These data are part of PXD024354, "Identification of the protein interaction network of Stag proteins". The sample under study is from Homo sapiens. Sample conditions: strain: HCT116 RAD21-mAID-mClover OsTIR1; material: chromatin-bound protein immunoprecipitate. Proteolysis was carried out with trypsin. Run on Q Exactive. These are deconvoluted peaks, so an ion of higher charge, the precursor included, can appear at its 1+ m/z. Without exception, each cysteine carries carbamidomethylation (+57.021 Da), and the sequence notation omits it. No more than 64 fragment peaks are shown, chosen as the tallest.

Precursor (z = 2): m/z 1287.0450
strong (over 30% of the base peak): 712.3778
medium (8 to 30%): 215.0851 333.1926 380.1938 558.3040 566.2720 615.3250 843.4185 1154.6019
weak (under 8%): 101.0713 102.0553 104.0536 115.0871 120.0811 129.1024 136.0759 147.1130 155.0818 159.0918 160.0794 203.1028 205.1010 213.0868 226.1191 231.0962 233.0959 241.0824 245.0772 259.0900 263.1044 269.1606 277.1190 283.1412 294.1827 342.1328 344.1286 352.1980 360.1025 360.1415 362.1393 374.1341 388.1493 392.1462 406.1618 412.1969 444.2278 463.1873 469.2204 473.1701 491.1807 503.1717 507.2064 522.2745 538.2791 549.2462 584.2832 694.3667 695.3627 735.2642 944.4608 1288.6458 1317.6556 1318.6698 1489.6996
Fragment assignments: Q immonium = 101.0713; E immonium = 102.0553; M immonium = 104.0536; F immonium = 120.0811; y1-H2O = 129.1024; Y immonium = 136.0759; y1 = 147.1130; int. PG = 155.0818; W immonium = 159.0918; int. TE-CO = 203.1028; a2 = 205.1010; int. TE-H2O = 213.0868; b2-H2O = 215.0851; int. PQ = 226.1191; int. TE = 231.0962; b2 = 233.0959; int. EE-H2O = 241.0824; int. DE = 245.0772; int. EE = 259.0900; int. FD = 263.1044; int. EF = 277.1190; int. GPQ = 283.1412; y2 = 333.1926; b3-H2O = 344.1286; int. DED = 360.1025; int. TEE = 360.1415; b3 = 362.1393; int. EFD-H2O = 374.1341; int. PGPQ = 380.1938; int. EEF-H2O = 388.1493; int. EFD = 392.1462; int. EEF = 406.1618; int. PQW = 412.1969; y3-NH3 = 444.2278; a4 = 463.1873; int. GPQW = 469.2204; b4-H2O = 473.1701; b4 = 491.1807; int. TEEF = 507.2064; y4 = 558.3040; int. PGPQW = 566.2720; y5 = 615.3250; y6 = 712.3778; b6-H2O = 735.2642; y7 = 843.4185; y8 = 944.4608; y10 = 1154.6019; y11 = 1317.6556; y11 13C = 1318.6698
Peptide call: MTEEFDEDSGDYPLTMPGPQWK (0.99)
Modified residues: none | Molecular formula: C113H161N25O40S2 | Theoretical neutral mass: 2572.0774 Da | Error: -0.8 ppm | Bonds covered: 12 of 21 | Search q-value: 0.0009 | Protein: Cohesin subunit SA-1 (STAG1, Q8WVM7) | Location: 151-172 | Organism: Homo sapiens | Precursor neutral mass: 2572.075 Da